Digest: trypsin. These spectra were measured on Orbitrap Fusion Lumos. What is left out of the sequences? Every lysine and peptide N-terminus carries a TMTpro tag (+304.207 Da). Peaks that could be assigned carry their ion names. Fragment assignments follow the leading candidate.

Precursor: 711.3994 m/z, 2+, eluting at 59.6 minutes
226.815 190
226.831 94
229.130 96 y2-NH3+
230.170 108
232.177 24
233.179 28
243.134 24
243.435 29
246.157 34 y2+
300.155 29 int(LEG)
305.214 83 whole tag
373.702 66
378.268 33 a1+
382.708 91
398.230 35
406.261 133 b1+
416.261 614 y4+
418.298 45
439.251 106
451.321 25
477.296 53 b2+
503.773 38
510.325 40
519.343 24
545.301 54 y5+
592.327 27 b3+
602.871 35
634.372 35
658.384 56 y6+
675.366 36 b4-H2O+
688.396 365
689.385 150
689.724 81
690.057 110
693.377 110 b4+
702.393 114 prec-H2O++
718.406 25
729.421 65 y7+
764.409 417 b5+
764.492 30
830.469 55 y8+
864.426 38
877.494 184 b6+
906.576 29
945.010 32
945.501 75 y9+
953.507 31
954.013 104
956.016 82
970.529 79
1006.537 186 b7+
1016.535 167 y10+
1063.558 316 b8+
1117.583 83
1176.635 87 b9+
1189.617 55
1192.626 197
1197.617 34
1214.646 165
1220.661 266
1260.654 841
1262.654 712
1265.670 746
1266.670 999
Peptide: TAS(fo)TALEGIAR
Probability: 0.90
Other contenders: none
PTMs: formylation on S3; Precursor mass error: -0.3 ppm; Intensity explained: 32%; Cleavages seen: 9 of 10; From protein: ATP synthase subunit c (H, Q6MRR2); Species: Bdellovibrio bacteriovorus